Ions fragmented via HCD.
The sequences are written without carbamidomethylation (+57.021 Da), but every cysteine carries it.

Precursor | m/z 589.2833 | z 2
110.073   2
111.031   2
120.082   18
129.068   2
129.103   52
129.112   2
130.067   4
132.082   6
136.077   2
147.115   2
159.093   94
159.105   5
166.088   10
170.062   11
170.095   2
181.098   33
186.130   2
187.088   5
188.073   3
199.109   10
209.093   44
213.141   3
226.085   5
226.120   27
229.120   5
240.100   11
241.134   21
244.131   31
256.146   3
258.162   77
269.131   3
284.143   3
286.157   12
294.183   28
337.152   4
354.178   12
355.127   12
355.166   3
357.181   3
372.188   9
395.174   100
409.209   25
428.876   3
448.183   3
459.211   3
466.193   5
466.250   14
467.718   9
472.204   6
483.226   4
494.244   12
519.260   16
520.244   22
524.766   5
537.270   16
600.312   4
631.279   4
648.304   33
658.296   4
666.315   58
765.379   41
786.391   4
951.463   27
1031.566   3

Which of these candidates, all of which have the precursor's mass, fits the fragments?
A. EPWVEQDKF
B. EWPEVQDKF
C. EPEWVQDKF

Option A: EPWVEQDKF. How many b and y ions does each candidate match? 8 for A, 6 for B and 6 for C.

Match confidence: 99%
Interpreted peaks: 120.082 = imm. F; 159.093 = imm. W; 166.088 = y1; 199.109 = a2; 209.093 = b2-H2O; 229.120 = int. VE; 244.131 = int. DK; 256.146 = int. PW-CO; 258.162 = int. WV-CO; 284.143 = int. PW; 286.157 = int. WV; 294.183 = y2; 357.181 = int. VEQ; 372.188 = int. QDK; 395.174 = b3-H2O; 409.209 = y3; 467.718 = y7-NH3²⁺; 472.204 = int. VEQD; 494.244 = b4-H2O; 519.260 = y4-H2O; 520.244 = y4-NH3; 524.766 = y8²⁺; 537.270 = y4; 648.304 = y5-H2O; 666.315 = y5; 765.379 = y6; 951.463 = y7